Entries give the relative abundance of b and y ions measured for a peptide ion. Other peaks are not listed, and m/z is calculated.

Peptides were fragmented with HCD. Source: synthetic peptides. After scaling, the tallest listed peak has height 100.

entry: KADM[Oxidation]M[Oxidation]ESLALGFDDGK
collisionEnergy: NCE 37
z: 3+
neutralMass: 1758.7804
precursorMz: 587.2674
peak_mz: [147.11, 200.14, 204.13, 231.60, 305.12, 315.17, 319.16, 369.64, 376.18, 413.16, 434.19, 462.20, 581.26, 609.24, 638.28, 738.28, 751.36, 822.40, 825.31, 935.48, 938.40, 1009.43]
RelativeIntensity: [9, 2, 40, 2, 8, 4, 36, 7, 2, 11, 25, 10, 21, 8, 100, 9, 35, 24, 27, 3, 16, 14]
label: ["y1", "b2", "y2", "b4++", "b5++", "b3", "y3", "b6++", "y7++", "b7++", "y4", "b4", "y5", "b5", "y6", "b6", "y7", "y8", "b7", "y9", "b8", "b9"]

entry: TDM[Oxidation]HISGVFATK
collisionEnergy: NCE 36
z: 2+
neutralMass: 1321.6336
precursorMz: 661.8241
peak_mz: [147.11, 217.08, 248.16, 319.20, 355.20, 364.12, 466.27, 480.27, 501.18, 553.79, 614.26, 622.36, 701.29, 709.39, 758.31, 822.47, 857.38, 959.53, 1004.45]
RelativeIntensity: [91, 23, 79, 53, 3, 19, 48, 21, 36, 7, 28, 28, 5, 100, 17, 59, 33, 23, 15]
label: ["y1", "b2", "y2", "y3", "y7++", "b3", "y4", "y9++", "b4", "y10++", "b5", "y6", "b6", "y7", "b7", "y8", "b8", "y9", "b9"]

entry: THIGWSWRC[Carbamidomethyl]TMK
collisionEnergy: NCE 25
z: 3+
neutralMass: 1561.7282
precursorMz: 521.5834
peak_mz: [147.11, 239.11, 278.15, 352.20, 484.73, 577.77, 592.77, 595.30, 606.28, 643.30, 662.82, 695.33, 708.82, 731.35]
RelativeIntensity: [8, 45, 2, 13, 2, 3, 1, 1, 47, 8, 100, 1, 4, 3]
label: ["y1", "b2", "y2", "b3", "y7++", "y8++", "b9++", "b5", "y9++", "b10++", "y10++", "y5", "b11++", "y11++"]

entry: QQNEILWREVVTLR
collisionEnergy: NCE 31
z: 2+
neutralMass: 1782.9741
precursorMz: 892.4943
peak_mz: [175.12, 257.12, 288.20, 371.17, 389.25, 488.32, 500.21, 529.81, 586.35, 587.39, 599.30, 613.29, 642.89, 707.41, 716.43, 726.38, 748.90, 764.44, 828.47, 1068.56, 1197.60, 1296.67, 1395.74, 1496.79, 1527.86, 1609.87]
RelativeIntensity: [100, 15, 9, 3, 16, 10, 10, 6, 5, 28, 2, 6, 37, 5, 17, 5, 2, 7, 6, 5, 9, 4, 10, 4, 2, 16]
label: ["y1", "b2", "y2", "b3", "y3", "y4", "b4", "y8++", "y9++", "y5", "b9++", "b5", "y10++", "y11++", "y6", "b6", "b12++", "y12++", "y13++", "b8", "b9", "b10", "b11", "b12", "y12", "b13"]